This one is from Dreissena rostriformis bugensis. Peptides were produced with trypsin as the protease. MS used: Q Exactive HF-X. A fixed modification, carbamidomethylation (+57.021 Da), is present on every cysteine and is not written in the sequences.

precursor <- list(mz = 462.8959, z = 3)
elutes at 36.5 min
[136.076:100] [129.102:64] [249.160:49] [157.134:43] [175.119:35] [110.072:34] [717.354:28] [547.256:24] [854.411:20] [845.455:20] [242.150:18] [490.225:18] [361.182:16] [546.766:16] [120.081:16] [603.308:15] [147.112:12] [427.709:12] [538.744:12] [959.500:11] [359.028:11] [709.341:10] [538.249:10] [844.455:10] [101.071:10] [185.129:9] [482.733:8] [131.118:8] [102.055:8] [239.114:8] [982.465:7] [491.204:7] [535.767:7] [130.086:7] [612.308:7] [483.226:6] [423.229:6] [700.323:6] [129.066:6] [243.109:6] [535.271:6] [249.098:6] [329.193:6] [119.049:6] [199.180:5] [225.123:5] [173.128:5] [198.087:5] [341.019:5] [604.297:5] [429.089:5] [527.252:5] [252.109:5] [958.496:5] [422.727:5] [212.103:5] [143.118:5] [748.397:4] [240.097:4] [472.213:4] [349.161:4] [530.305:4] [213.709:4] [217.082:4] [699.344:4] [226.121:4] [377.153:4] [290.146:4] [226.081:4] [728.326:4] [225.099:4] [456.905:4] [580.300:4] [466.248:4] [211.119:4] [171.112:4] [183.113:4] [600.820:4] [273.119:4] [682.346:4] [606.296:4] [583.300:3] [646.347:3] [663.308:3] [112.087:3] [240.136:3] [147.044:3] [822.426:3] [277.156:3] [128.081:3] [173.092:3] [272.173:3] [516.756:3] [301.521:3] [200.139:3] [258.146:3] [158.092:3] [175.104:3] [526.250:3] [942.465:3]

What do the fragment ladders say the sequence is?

Precursor m/z 462.8959 at 3+ works out to 1385.666 Da neutral mass.

The y-ion series, read from the C-terminus, with a start of 19.018 (water plus a proton):
y1 175.119: +156.101 = R
y2 290.146: +115.027 = D
y3 361.182: +71.036 = A
y4 490.225: +129.043 = E
y5 603.308: +113.083 = L/I
y6 717.354: +114.046 = N
y7 854.411: +137.057 = H
y8 982.465: +128.054 = Q
Final y -> MH+: 404.21 = a gap, left open

Result: <404.21>QHNLEADR, incomplete where a mass is shown. Any L could be I.

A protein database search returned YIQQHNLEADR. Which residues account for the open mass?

404.21: YIQ, 404.206 by calculation
Whole peptide: calculated 1385.669 Da, measured 1385.666.

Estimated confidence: firm, 99%
Fragment assignments:
mz,ion
175.119,y(1)
290.146,y(2)
361.182,y(3)
490.225,y(4)
603.308,y(5)
717.354,y(6)
854.411,y(7)
427.709,y(7)++
982.465,y(8)
612.308,y(10)++
277.156,b(2)
158.092,y(1)-NH3
273.119,y(2)-NH3
472.213,y(4)-H2O
699.344,y(6)-H2O
700.323,y(6)-NH3
482.733,y(8)-H2O++
483.226,y(8)-NH3++
546.766,y(9)-H2O++
547.256,y(9)-NH3++
249.160,a(2)
242.150,IQ internal
252.109,HN internal
101.071,immonium Q
102.055,immonium E
110.072,immonium H
112.087,immonium R-NH3
136.076,immonium Y